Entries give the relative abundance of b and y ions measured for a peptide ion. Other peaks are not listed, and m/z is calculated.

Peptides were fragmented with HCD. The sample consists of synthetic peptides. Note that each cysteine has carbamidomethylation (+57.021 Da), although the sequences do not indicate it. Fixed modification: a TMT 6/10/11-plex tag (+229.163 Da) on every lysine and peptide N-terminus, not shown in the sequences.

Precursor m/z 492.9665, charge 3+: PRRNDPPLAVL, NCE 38
132.10: 12 = y1,
231.17: 5 = y2,
320.22: 4 = b3^2+,
327.22: 3 = b1,
377.24: 4 = b4^2+,
434.75: 100 = b5^2+,
483.28: 2 = b6^2+,
531.80: 2 = b7^2+,
588.35: 12 = b8^2+,
609.40: 6 = y6,
623.86: 24 = b9^2+,
639.43: 2 = b3,
673.40: 2 = b10^2+,
724.42: 1 = y7,
868.50: 17 = b5

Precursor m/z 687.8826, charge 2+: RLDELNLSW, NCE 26
205.10: 18 = y1,
292.13: 27 = y2,
372.22: 4 = b4^2+,
386.27: 2 = b1,
405.21: 3 = y3,
428.76: 4 = b5^2+,
485.78: 31 = b6^2+,
542.32: 57 = b7^2+,
585.84: 100 = b8^2+,
614.38: 18 = b3,
632.34: 1 = y5,
743.42: 6 = b4,
761.38: 4 = y6,
856.51: 5 = b5,
970.55: 19 = b6,
1083.64: 23 = b7,
1170.67: 19 = b8

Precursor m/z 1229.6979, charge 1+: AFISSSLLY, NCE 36
295.17: 1 = y2,
301.21: 59 = b1,
448.28: 100 = b2,
561.36: 49 = b3,
648.39: 37 = b4,
735.42: 32 = b5,
822.46: 48 = b6,
935.54: 12 = b7,
1048.62: 4 = b8

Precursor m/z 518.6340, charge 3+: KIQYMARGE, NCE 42
148.06: 15 = y1,
205.08: 12 = y2,
294.22: 38 = b1^2+,
350.76: 30 = b2^2+,
361.18: 7 = y3,
414.79: 100 = b3^2+,
432.22: 12 = y4,
496.32: 75 = b4^2+,
561.84: 38 = b5^2+,
563.26: 14 = y5,
587.43: 10 = b1,
597.36: 19 = b6^2+,
726.32: 28 = y6,
828.57: 4 = b3,
854.38: 18 = y7,
967.47: 20 = y8,
991.63: 3 = b4,
1122.67: 4 = b5

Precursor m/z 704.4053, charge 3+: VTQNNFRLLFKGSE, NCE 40
148.06: 26 = y1,
235.09: 6 = y2,
292.11: 1 = y3,
329.24: 100 = b1,
430.29: 44 = b2,
545.30: 36 = b7^2+,
558.34: 44 = b3,
589.86: 28 = y8^2+,
601.85: 7 = b8^2+,
649.37: 47 = y4,
658.39: 8 = b9^2+,
663.39: 10 = y9^2+,
672.39: 43 = b4,
720.41: 7 = y10^2+,
731.92: 26 = b10^2+,
777.44: 7 = y11^2+,
786.43: 44 = b5,
796.44: 82 = y5,
841.46: 7 = y12^2+,
891.99: 43 = y13^2+,
909.52: 36 = y6,
910.55: 12 = b11^2+,
933.50: 15 = b6,
1022.61: 28 = y7,
1178.71: 3 = y8

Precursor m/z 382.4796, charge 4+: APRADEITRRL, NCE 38
273.18: 15 = y4^2+,
277.68: 13 = b3^2+,
288.20: 7 = y2,
301.21: 58 = b1,
313.20: 3 = b4^2+,
329.72: 14 = y5^2+,
370.72: 100 = b5^2+,
394.24: 22 = y6^2+,
409.57: 8 = y10^3+,
413.91: 3 = b9^3+,
435.24: 39 = b6^2+,
451.76: 8 = y7^2+,
487.27: 12 = y8^2+,
491.78: 4 = b7^2+,
542.30: 1 = b8^2+,
620.35: 1 = b9^2+

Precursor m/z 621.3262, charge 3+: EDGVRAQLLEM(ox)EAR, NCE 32
175.12: 27 = y1,
246.16: 100 = y2,
393.72: 9 = b5^2+,
474.24: 45 = b2,
549.81: 9 = b8^2+,
606.35: 18 = b9^2+,
670.87: 45 = b10^2+,
694.87: 36 = y12^2+,
744.39: 18 = b11^2+,
808.91: 45 = b12^2+,
844.43: 9 = b13^2+

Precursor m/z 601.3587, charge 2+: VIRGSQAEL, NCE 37
132.10: 15 = y1,
328.23: 3 = b4^2+,
329.24: 12 = b1,
332.18: 2 = y3,
371.74: 12 = b5^2+,
435.77: 27 = b6^2+,
442.32: 9 = b2,
471.29: 20 = b7^2+,
535.81: 100 = b8^2+,
598.42: 2 = b3,
655.45: 1 = b4,
742.48: 5 = b5,
760.39: 6 = y7,
870.54: 7 = b6,
873.48: 14 = y8,
941.57: 6 = b7,
1070.62: 4 = b8

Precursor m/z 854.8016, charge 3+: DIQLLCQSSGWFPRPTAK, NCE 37
323.21: 4 = y4^2+,
345.20: 100 = b1,
376.28: 63 = y1,
447.31: 13 = y2,
449.79: 17 = y6^2+,
458.28: 54 = b2,
523.32: 10 = y7^2+,
548.36: 6 = y3,
586.34: 96 = b3,
616.36: 6 = y8^2+,
644.87: 8 = y9^2+,
645.41: 76 = y4,
688.39: 10 = y10^2+,
699.42: 75 = b4,
731.90: 17 = y11^2+,
795.93: 23 = y12^2+,
812.51: 58 = b5,
875.95: 43 = y13^2+,
898.57: 26 = y6,
932.49: 39 = y14^2+,
959.50: 11 = b14^2+,
972.54: 19 = b6,
989.03: 28 = y15^2+,
1045.64: 15 = y7,
1053.06: 24 = y16^2+,
1058.55: 4 = b16^2+,
1100.60: 15 = b7,
1109.60: 27 = y17^2+,
1187.63: 10 = b8,
1231.71: 4 = y8,
1274.66: 6 = b9,
1288.74: 10 = y9,
1331.68: 14 = b10,
1375.77: 9 = y10,
1462.80: 14 = y11,
1517.76: 5 = b11,
1590.86: 8 = y12,
1664.83: 5 = b12,
1750.89: 14 = y13,
1863.97: 7 = y14